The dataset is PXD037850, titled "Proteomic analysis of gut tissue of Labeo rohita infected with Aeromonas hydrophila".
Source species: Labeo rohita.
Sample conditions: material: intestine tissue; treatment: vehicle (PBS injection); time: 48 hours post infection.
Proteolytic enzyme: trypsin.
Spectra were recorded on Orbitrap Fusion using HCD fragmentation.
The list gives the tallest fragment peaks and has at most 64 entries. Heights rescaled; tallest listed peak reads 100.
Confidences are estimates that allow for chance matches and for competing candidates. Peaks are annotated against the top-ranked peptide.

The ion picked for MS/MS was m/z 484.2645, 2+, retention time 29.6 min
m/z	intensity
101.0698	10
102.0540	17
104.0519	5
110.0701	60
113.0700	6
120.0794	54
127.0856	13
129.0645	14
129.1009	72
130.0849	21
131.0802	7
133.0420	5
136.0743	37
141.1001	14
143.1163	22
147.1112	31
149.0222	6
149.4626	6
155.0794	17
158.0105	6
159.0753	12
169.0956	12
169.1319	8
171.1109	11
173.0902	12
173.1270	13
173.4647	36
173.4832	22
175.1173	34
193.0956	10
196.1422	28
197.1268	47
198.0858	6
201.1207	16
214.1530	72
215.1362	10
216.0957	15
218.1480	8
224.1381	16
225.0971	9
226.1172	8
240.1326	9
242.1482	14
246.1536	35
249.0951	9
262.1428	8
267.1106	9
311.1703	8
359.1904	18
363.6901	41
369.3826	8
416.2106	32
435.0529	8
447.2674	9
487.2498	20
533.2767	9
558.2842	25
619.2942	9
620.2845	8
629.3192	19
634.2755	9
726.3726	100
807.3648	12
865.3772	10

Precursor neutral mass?
966.514 Da, i.e. (m/z − 1.00728) × 2.

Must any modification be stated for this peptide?
No modifications to list.

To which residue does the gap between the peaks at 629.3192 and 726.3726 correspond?
Subtraction gives 97.0534, which matches the residue mass of proline (P) (97.0528).

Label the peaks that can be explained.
{"a1": 101.0698, "y1-H2O": 129.1009, "y1-NH3": 130.0849, "y1": 147.1112, "a2": 214.1530, "b2-H2O": 224.1381, "internal AGP": 226.1172, "internal PAA": 240.1326, "b2": 242.1482, "internal PAAA": 311.1703, "y3": 359.1904, "y8++": 363.6901, "y4": 416.2106, "y5": 487.2498, "y6": 558.2842, "y7": 629.3192, "y8": 726.3726}

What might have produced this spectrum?
* QLPAAAGPDK	99%

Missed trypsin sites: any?
No missed cleavages.

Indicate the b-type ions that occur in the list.
b2.

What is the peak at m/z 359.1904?
The peak at m/z 359.1904 comes from y3, that is, the last 3 residues (PDK), charge 1+.

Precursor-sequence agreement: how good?
With a calculated m/z of 484.2640, the error comes to +1.0 ppm.